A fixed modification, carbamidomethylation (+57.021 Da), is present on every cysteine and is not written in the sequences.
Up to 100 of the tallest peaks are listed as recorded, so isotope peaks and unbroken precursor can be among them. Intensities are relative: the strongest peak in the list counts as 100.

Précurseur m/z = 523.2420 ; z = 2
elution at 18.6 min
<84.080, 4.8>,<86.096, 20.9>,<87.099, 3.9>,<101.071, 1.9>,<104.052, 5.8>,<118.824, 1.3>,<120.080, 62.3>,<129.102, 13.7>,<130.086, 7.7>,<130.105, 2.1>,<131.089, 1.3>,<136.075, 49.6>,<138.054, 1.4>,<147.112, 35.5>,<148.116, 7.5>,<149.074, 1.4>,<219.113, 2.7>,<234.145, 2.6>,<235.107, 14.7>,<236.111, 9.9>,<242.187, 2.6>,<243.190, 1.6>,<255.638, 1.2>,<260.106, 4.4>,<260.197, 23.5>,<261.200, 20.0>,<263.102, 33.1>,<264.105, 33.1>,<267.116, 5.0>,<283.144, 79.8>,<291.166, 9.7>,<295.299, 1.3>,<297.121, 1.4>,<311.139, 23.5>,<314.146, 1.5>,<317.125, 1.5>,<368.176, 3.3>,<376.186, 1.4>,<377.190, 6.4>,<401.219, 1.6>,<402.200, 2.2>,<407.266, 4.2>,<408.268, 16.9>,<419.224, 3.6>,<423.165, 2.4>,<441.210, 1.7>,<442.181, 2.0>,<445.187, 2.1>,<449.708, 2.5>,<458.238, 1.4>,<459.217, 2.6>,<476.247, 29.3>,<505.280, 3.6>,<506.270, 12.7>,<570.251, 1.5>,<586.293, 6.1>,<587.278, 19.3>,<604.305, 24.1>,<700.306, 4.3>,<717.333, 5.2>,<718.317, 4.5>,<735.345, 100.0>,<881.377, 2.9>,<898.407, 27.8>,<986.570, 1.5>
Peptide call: FYMQGQGSK 99%
PTMs: none
Error: -0.4 ppm
Protein: Rhoptry neck protein RON5 (RON5, S8ERS3)
Protein positions: 1077-1085
Protein's organism: Toxoplasma gondii
What each peak is: 735.35 (y7), 283.14 (a2), 120.08 (immonium F), 136.08 (immonium Y), 147.11 (y1), 476.25 (y5), 898.41 (y8), 604.31 (y6), 311.14 (b2), 587.28 (y6-NH3), 129.10 (y1-H2O), 291.17 (y3), 130.09 (y1-NH3), 148.12 (y1 isotope), 586.29 (y6-H2O), 104.05 (immonium M), 717.33 (y7-H2O), 84.08 (immonium K-NH3), 718.32 (y7-NH3), 260.11 (int(MQ)), 419.22 (y4), 368.18 (y7²⁺), 459.22 (y5-NH3), 234.15 (y2), 449.71 (y8²⁺), 402.20 (y4-NH3), 445.19 (int(MQGQ)), 130.11 (y1-H2O isotope), 442.18 (b3), 101.07 (immonium Q), 314.15 (int(QGQ)), 317.13 (int(MQG)), 458.24 (y5-H2O), 131.09 (y1-NH3 isotope)

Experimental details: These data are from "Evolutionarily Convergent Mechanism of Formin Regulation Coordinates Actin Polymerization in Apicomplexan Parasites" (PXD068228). Species of origin: Toxoplasma gondii ME49. The sample: strain: ME49; extract: in-gel tryptic digest. Enzymatic digestion was performed using trypsin. Instrument = Orbitrap Eclipse.